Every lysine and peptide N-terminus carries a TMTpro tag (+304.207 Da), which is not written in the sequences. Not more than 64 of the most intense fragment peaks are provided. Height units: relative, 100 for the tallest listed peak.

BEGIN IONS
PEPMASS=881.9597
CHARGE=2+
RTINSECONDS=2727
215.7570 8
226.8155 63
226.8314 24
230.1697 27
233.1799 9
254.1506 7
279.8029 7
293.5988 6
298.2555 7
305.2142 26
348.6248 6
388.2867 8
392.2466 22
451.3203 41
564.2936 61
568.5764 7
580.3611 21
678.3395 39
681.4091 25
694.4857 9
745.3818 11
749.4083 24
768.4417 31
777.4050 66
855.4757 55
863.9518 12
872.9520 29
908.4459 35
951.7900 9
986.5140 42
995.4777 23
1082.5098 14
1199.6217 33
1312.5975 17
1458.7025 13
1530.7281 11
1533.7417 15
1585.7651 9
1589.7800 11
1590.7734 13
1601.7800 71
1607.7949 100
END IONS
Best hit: SGDNVMSSTEK (0.99)
Mods: only the fixed ones
Mass error: -0.9 ppm
Bonds covered: 9 of 10
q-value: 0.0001
Protein: Uncharacterized protein (Bd3119, Q6MIN4)
Location: 2-12
Taxon: Bdellovibrio bacteriovorus
Assignments:
mz,ion
305.2142,tag ion
392.2466,b1
451.3203,y1
564.2936,b3
580.3611,y2
678.3395,b4
681.4091,y3
749.4083,a5
768.4417,y4
777.4050,b5
855.4757,y5
872.9520,parent-H2O 2+
908.4459,b6
986.5140,y6
995.4777,b7
1082.5098,b8
1199.6217,y8
1312.5975,b10

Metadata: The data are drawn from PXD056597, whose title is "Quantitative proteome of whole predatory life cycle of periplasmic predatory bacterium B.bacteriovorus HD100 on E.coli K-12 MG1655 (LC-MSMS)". Material from Bdellovibrio bacteriovorus HD100 was analysed. Sample conditions: strain: HD100 and K-12 MG1655; material: cell pellet; genotype: wild type; medium: Ca/HEPES buffer. The digesting enzyme was trypsin. MS used: Orbitrap Fusion Lumos.